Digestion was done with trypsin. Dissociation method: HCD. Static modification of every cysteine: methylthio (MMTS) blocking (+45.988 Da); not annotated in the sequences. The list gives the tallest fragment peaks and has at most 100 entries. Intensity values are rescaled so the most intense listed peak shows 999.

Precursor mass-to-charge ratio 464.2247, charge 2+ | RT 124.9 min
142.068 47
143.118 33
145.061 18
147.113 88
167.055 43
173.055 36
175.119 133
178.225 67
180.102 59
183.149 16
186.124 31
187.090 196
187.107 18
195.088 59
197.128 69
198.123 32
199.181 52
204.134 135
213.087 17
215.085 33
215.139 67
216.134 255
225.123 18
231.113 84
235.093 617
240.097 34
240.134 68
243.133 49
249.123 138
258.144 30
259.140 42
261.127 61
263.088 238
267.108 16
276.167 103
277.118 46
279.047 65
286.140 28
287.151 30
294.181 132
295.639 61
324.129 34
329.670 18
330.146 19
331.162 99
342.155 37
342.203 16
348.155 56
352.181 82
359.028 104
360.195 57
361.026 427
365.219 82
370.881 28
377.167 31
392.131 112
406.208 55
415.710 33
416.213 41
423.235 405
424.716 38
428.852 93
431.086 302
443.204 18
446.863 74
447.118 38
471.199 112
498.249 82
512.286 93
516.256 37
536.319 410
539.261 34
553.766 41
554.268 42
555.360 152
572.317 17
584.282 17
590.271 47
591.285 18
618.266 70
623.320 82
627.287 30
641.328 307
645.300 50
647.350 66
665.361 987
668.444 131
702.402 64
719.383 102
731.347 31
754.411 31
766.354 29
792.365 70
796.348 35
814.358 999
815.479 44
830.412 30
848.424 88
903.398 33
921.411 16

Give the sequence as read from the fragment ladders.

Neutral mass 926.435 Da (precursor m/z 464.2247, 2+).

y series | from C-terminus | start H2O + H+ (19.018):
y1 175.119: +156.101 = R
y2 276.167: +101.048 = T
y3 423.235: +147.068 = F
y4 536.319: +113.084 = L/I
y5 665.361: +129.042 = E
y6 814.358: +148.997 = C(+45.99)
Going from the last y ion to the whole peptide (MH+): 113.08 = L/I

Stepping through the b ions from the N-terminus, beginning from a proton (1.007):
b2 263.088: +262.081 = a mass that would fit C(+45.99) + L/I, or D + F, or D + M(+15.99), or M + M
b3 392.131: +129.043 = E

LCEIFTR is the matched peptide, and its calculated mass is 926.435 Da. The mass differences alone cannot distinguish L from I.

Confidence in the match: 99%
Labelled peaks: 814.358 [y6], 665.361 [y5], 235.093 [a2], 536.319 [y4], 423.235 [y3], 263.088 [b2], 249.123 [internal-FT], 175.119 [y1], 392.131 [b3], 276.167 [y2], 231.113 [internal-FT-H2O], 215.139 [internal-EI-CO], 647.350 [y5-H2O], 279.047 [internal-CE], 406.208 [y3-NH3], 243.133 [internal-EI], 259.140 [y2-NH3], 796.348 [y6-H2O], 225.123 [internal-EI-H2O]